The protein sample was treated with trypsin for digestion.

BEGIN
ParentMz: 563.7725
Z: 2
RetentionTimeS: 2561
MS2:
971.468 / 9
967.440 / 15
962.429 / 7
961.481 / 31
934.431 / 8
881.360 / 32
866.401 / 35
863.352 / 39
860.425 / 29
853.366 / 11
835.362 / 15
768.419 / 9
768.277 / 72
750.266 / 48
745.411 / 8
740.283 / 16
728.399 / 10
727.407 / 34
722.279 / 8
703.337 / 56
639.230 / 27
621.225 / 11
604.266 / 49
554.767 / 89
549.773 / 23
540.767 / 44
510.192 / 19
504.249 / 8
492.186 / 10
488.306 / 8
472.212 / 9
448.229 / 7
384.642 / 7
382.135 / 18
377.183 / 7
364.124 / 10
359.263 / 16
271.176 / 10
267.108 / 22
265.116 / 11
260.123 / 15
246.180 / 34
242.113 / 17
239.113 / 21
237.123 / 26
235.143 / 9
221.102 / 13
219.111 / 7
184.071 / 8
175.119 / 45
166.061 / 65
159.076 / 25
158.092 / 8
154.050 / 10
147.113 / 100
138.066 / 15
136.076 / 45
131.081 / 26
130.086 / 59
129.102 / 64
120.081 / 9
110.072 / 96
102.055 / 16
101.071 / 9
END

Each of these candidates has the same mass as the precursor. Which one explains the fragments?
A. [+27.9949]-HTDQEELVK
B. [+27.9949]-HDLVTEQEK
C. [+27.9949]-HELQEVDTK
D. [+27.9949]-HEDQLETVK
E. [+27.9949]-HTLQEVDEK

Candidate A.

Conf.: 0.90
Peaks accounted for: y_1 at 147.113, y_2 at 246.180, y_3 at 359.263, y_4 at 488.306, y_6 at 745.411, y_7 at 860.425, y_8 at 961.481, b_1 at 166.061, b_2 at 267.108, b_3 at 382.135, b_4 at 510.192, b_5 at 639.230, b_6 at 768.277, b_6(2+) at 384.642, b_7 at 881.360, y_1-H2O at 129.102, y_1-NH3 at 130.086, b_3-H2O at 364.124, b_4-H2O at 492.186, b_5-H2O at 621.225, b_6-H2O at 750.266, b_7-H2O at 863.352, a_1 at 138.066, a_2 at 239.113, a_6 at 740.283, a_7 at 853.366, precursor-H2O(2+) at 554.767, immonium Q at 101.071, immonium E at 102.055, immonium H at 110.072